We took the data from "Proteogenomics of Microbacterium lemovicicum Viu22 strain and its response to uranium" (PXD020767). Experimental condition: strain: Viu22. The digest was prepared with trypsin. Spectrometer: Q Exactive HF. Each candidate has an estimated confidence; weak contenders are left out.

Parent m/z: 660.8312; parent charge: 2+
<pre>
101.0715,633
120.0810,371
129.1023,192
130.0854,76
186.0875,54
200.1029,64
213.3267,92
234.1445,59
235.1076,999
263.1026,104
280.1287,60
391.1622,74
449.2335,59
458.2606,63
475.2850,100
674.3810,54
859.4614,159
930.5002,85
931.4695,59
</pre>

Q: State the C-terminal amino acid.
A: It is lysine (K).

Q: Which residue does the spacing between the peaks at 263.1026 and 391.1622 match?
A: The observed gap, 128.0596, agrees with the residue mass of glutamine (Q), 128.0586.

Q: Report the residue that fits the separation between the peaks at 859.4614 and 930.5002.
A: With a residue mass of 71.0371, alanine (A) matches the gap of 71.0388.

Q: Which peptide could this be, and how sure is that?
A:
  DFQAANAQQLSK (99%)

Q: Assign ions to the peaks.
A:
234.1445	y2 +SK
475.2850	y4 +QL
674.3810	y6 +AQ
859.4614	y8 +AN
930.5002	y9 +A
263.1026	b2 +DF
391.1622	b3 +Q
129.1023	y1-18
130.0854	y1-17
458.2606	y4-17
235.1076	a2
186.0875	int(AN)
200.1029	int(QA)
101.0715	imm Q
120.0810	imm F

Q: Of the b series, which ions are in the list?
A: b2 and b3.